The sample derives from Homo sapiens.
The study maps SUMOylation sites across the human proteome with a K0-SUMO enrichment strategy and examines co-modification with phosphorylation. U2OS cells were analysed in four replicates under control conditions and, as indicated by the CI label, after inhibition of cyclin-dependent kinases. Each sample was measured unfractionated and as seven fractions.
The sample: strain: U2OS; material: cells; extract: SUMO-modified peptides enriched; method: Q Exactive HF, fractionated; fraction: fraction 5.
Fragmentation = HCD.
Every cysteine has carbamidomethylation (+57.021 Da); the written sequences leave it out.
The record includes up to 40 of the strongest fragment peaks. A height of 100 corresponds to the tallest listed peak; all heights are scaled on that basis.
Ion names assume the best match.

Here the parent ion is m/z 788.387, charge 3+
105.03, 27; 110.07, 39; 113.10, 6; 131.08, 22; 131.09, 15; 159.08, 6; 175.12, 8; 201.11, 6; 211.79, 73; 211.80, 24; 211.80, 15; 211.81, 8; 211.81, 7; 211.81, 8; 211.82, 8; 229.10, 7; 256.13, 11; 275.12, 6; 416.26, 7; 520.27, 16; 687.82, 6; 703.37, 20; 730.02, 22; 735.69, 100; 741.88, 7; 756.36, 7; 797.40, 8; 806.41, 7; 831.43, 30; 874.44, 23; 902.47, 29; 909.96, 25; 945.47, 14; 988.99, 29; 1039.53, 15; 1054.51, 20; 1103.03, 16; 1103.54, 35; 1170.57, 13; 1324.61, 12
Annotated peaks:
y1	175.12
y3	416.26
y6	703.37
y7	831.43
y8	902.47
y9	1039.53
y9++	520.27
y10	1170.57
y13++	741.88
y15++	874.44
y16++	909.96
y17++	945.47
y18++	988.99
y19++	1054.51
y20++	1103.03
y20+++	735.69
b2	159.08
b3	256.13
b13	1324.61
y14-NH3++	797.40
a2	131.08
int. PM-CO	201.11
int. PM	229.10
Imm-H	110.07
y20++ iso1	1103.54
Sequence: SAPMSAAHQLQAMHAQSAELQR
Certainty: very strong
Modified residues: none | Theoretical neutral mass: 2362.1270 Da | Neutral mass: 2362.139 Da | Order not shown by the fragments: S1-A2, H8-Q9, L10-A12, S17-E19, L20-Q21